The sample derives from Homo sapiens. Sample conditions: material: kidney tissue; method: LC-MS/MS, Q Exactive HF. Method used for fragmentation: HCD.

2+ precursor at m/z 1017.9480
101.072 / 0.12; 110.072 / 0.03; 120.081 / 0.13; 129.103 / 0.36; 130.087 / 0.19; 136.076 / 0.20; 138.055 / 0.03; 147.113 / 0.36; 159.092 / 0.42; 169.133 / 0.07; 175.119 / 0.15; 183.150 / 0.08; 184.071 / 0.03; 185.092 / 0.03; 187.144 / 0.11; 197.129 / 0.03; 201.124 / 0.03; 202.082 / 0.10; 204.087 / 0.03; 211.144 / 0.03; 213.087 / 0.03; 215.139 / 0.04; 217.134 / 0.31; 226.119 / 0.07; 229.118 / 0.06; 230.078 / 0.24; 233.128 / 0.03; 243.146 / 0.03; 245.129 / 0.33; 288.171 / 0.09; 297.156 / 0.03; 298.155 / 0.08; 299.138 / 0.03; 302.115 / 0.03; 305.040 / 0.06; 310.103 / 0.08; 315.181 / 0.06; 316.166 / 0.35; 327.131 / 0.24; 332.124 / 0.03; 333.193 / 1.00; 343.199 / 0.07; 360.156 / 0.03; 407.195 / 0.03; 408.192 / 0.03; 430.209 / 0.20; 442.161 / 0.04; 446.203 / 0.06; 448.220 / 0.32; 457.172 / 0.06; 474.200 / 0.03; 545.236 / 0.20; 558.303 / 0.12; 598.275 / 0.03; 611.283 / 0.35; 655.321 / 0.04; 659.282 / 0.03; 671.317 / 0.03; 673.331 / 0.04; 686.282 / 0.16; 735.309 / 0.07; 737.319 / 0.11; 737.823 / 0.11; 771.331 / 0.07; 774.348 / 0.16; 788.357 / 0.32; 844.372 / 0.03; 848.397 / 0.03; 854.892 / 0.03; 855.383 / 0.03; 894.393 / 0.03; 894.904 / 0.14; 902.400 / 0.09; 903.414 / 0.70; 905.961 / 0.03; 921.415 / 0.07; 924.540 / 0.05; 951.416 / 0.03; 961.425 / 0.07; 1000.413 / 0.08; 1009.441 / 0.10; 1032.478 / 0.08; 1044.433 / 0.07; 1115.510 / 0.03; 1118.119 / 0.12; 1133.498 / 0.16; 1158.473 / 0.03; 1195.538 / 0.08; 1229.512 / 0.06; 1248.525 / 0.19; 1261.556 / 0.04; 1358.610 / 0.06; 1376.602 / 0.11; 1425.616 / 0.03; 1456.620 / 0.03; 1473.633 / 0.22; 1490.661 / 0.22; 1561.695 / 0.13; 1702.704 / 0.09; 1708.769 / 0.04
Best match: NDPFANKDDPFYYDWK (secure, 99%)
Modified residues: none; Molecular formula: C96H123N21O29; Theoretical neutral mass: 2033.8796 Da; Matched intensity: 75%; Cleavages seen: 13 of 15; Protein: FXYD domain-containing ion transport regulator 4 (FXYD4, P59646); Location: 20-35; Neutral mass: 2033.881 Da; Residues the ladder does not order: N1-D2, D9-P10
Fragment matches:
147.11 y1
333.19 y2
448.22 y3
611.28 y4
774.35 y5
921.42 y6
1133.50 y8
1248.53 y9
1490.66 y11
1561.70 y12
1708.77 y13
854.89 y13(2+)
903.41 y14(2+)
230.08 b2
327.13 b3
474.20 b4
545.24 b5
659.28 b6
902.40 b8
1261.56 b11
1702.70 b14
129.10 y1-H2O
130.09 y1-NH3
315.18 y2-H2O
316.17 y2-NH3
430.21 y3-H2O
1358.61 y10-H2O
1473.63 y11-NH3
737.32 y11-NH3(2+)
894.90 y14-NH3(2+)
310.10 b3-NH3
457.17 b4-NH3
202.08 a2
299.14 a3
446.20 a4
1009.44 parent-NH3(2+)
185.09 internal DP-CO
213.09 internal DP
217.13 internal PF-CO
243.15 internal NK
245.13 internal PF
302.12 internal DW
360.16 internal DPF
408.19 internal PFY
442.16 internal YYD
558.30 internal PFANK
673.33 internal PFANKD
686.28 internal PFYYD
120.08 imm F
136.08 imm Y
159.09 imm W
737.82 y11-NH3(2+) isotope